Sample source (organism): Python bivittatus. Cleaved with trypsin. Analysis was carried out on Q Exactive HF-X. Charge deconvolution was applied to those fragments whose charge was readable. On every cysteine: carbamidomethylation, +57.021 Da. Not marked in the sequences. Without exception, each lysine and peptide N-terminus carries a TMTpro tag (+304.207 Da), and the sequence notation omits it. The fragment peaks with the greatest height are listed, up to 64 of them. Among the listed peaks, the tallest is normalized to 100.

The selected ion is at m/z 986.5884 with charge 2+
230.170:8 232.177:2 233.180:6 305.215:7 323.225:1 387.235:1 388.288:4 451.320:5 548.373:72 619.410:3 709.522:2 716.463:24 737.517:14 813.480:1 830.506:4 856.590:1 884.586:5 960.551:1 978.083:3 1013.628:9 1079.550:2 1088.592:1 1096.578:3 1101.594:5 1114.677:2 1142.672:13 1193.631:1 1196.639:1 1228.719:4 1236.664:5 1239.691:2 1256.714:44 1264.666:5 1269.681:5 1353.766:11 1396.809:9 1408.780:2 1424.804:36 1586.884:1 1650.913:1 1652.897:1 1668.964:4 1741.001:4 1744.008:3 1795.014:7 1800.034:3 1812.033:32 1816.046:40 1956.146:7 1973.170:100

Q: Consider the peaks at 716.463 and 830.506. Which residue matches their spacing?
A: Here the gap is 114.043, a match for asparagine (N) with its residue mass of 114.043.

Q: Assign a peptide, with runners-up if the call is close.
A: KFEENPAPK
Conf.: firm, 99%

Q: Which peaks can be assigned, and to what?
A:
305.215 → intact tag
451.320 → y1
548.373 → y2
619.410 → y3
709.522 → a1
716.463 → y4
737.517 → b1
813.480 → y5-NH3
830.506 → y5
856.590 → a2
884.586 → b2
978.083 → parent-NH3^2
1013.628 → b3
1088.592 → y7
1114.677 → a4
1142.672 → b4
1228.719 → a5
1239.691 → b5-NH3
1256.714 → b5
1353.766 → b6
1396.809 → a7
1424.804 → b7

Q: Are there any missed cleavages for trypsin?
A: Number missed: 1, directly after K1.

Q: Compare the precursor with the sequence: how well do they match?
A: The theoretical value, m/z 986.5878, yields a relative error of +0.6 ppm.